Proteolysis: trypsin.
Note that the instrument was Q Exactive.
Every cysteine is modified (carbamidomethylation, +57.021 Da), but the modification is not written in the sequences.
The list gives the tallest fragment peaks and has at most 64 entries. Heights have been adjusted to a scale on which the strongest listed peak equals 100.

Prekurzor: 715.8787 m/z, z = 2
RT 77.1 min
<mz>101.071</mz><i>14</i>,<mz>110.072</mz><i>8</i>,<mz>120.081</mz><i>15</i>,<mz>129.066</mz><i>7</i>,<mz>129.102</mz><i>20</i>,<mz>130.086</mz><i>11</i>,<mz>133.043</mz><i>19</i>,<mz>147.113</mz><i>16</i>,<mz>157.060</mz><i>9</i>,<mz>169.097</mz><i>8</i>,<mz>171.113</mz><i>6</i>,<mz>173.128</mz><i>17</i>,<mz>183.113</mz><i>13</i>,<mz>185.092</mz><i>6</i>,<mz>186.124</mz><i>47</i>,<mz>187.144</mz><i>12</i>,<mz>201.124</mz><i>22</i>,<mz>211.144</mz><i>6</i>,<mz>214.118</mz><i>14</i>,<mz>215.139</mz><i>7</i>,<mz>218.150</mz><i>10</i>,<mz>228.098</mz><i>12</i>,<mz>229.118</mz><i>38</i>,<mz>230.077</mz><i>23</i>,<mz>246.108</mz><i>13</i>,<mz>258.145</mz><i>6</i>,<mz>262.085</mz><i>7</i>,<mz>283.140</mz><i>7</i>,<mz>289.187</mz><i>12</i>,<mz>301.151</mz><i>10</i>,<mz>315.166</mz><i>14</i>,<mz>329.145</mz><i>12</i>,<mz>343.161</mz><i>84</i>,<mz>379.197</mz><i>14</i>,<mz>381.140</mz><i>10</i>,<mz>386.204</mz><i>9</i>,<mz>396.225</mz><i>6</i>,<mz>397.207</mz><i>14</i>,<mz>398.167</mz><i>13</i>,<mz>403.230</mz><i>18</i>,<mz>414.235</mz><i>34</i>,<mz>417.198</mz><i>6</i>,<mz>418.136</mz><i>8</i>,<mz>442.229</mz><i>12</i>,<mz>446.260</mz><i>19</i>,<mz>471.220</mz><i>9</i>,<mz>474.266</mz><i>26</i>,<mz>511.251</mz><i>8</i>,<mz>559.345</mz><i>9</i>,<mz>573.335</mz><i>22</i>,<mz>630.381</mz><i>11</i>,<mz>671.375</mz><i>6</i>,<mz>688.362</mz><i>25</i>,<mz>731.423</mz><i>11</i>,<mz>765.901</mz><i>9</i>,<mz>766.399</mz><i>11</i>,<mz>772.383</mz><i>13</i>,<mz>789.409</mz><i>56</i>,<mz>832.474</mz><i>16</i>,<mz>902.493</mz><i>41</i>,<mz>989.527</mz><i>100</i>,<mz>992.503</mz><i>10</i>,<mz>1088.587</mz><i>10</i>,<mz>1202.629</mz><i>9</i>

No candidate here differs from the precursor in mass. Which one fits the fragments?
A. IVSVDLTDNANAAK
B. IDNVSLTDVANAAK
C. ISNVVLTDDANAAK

IDNVSLTDVANAAK, option B. The counts of b and y ions that match are 5 for A, 15 for B and 8 for C.

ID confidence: confident
Peaks accounted for:
y1-H2O: 129.102
y1-NH3: 130.086
y1: 147.113
internal-VA: 171.113
internal-NV-CO: 186.124
internal-LT-CO: 187.144
a2: 201.124
internal-NV: 214.118
internal-LT: 215.139
y2: 218.150
b2: 229.118
internal-DN: 230.077
internal-NVS-H2O: 283.140
y3: 289.187
internal-NVS: 301.151
a3: 315.166
internal-DNV: 329.145
b3: 343.161
y4-NH3: 386.204
y4: 403.230
a4: 414.235
internal-SLTD: 417.198
b4: 442.229
y5: 474.266
b5-H2O: 511.251
y6: 573.335
y7: 688.362
y8-NH3: 772.383
y8: 789.409
y9: 902.493
y10: 989.527
y11: 1088.587
y12: 1202.629